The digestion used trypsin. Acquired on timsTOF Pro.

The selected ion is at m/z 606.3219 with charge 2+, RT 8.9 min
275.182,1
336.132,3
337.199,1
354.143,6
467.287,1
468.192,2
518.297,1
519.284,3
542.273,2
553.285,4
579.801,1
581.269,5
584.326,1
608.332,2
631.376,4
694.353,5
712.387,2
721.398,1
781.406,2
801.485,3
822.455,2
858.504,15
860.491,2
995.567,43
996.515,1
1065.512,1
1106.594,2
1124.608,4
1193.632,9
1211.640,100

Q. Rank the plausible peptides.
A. SEHGGIIKDGAK
Match confidence: firm
Other possibilities: none in contention

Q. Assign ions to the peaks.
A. 336.132 b3-H2O, 354.143 b3, 468.192 b5, 518.297 y5, 581.269 b6, 631.376 y6, 694.353 b7, 801.485 y8, 822.455 b8, 858.504 y9, 995.567 y10, 1106.594 y11-H2O, 1124.608 y11, 1211.640 p

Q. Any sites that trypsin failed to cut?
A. Number missed: 1, directly after K8.

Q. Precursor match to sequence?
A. Error -1.1 ppm vs. calculated m/z 606.3226.

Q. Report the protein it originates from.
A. Acetyl-CoA carboxylase, carboxyltransferase component (SAMN05444388_105291, A0A1M7BET7), residues 391 to 402 (other genes whose proteins hold it: 1).